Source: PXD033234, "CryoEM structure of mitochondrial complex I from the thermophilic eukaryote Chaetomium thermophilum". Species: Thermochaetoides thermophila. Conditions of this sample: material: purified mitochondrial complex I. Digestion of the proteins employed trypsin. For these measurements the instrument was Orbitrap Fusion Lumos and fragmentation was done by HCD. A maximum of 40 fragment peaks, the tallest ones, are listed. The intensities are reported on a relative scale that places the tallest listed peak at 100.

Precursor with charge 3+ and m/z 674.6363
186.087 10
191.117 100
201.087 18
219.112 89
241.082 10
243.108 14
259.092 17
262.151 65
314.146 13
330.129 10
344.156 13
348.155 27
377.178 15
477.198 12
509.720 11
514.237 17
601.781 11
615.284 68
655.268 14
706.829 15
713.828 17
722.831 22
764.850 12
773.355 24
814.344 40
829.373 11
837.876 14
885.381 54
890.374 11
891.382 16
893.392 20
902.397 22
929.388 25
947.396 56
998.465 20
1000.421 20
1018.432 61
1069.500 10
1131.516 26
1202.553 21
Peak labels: y2 +SR 262.151, y3 +D 377.178, y4 +H 514.237, y5 +T 615.284, y7 +GW(diox) 890.374, y8 +G 947.396, y9 +A 1018.432, y9++ 509.720, y10 +L 1131.516, y11 +A 1202.553, y11++ 601.781, y14++ +GGQ 722.831, y15++ +T 773.355, y16++ +E 837.876, y17++ +E 902.397, b2 +FA 219.112, b3 +E 348.155, b4 +E 477.198, b9 891.382, y8-H2O 929.388, y9-H2O 1000.421, y14-H2O++ 713.828, y17-H2O++ 893.392, a2 191.117, internal-GQ 186.087, internal-AE 201.087, internal-EE-H2O 241.082, internal-GGQ 243.108, internal-EE 259.092, internal-GGQA 314.146, internal-AEE 330.129, internal-TGGQ 344.156
Interpretation: FAEETGGQALAGGW(diox)THDSR (probable, 90%)
Modified residues: dioxidation on W14
Formula: C85H124N26O32
Calculated monoisotopic mass: 2020.8875 Da
Precursor error: -0.2 ppm
Explained intensity: 83%
Backbone bonds with an ion: 13 of 18
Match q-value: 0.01
Source protein: NADH dehydrogenase [ubiquinone] flavoprotein 1, mitochondrial (CTHT_0040970, G0SA46)
Precursor neutral mass: 2020.887 Da
Order not shown by the fragments: F1-A2, G6-Q8, G13-W14, S18-R19